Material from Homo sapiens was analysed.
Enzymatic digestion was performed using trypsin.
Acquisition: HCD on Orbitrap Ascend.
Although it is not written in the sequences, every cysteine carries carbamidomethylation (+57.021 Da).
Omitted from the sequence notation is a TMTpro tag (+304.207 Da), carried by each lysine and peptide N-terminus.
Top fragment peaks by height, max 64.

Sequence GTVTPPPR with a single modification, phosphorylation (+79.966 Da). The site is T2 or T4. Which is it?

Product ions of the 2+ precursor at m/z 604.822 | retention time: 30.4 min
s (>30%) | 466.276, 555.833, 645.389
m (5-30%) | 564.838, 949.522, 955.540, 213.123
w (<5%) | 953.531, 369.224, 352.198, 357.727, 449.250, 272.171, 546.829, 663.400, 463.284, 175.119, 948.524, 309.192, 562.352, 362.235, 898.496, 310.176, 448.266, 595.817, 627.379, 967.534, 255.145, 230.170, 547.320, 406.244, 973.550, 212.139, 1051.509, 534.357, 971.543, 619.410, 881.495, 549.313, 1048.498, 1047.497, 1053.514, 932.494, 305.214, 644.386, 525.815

The modification sits at T4, so the peptide is GTVT[+79.9663]PPPR. b2 at 463.284 and b3 at 562.352: consistent with T4, not with T2.

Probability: 99%
Annotation:
m/z 175.119: y1
m/z 255.145: y2-17
m/z 272.171: y2
m/z 305.214: cleaved tag
m/z 352.198: y3-17
m/z 362.235: b1
m/z 369.224: y3
m/z 448.266: y4-18
m/z 449.250: y4-17
m/z 463.284: b2
m/z 466.276: y4
m/z 534.357: a3
m/z 549.313: y5-98
m/z 555.833: precursor-98(2+)
m/z 562.352: b3
m/z 595.817: precursor-18(2+)
m/z 645.389: b4-98